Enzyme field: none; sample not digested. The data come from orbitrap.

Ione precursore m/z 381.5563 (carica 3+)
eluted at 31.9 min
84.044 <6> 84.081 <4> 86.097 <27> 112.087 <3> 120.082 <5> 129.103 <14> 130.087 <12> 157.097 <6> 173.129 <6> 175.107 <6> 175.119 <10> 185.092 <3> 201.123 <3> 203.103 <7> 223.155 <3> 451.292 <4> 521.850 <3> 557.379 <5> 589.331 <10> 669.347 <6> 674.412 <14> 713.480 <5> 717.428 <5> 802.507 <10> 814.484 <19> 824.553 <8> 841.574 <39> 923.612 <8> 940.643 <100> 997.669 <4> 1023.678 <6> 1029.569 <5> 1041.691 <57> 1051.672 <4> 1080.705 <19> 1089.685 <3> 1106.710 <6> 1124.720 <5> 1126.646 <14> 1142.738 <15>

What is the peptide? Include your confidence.
1. ITNPKAEITR [99%]

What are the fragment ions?
175.119 is y1 +R; 589.331 is y5; 717.428 is y6 +K; 814.484 is y7 +P; 1029.569 is y9 +TN; 84.044 is imm. E-H2O; 84.081 is imm. K-NH3; 86.097 is imm. L/I; 112.087 is imm. R-NH3
Looks chimeric with: TTVKRGLVLR (3+), giving 203.103 is b2; 557.379 is y5; 713.480 is y6; 841.574 is y7; 940.643 is y8; 1041.691 is y9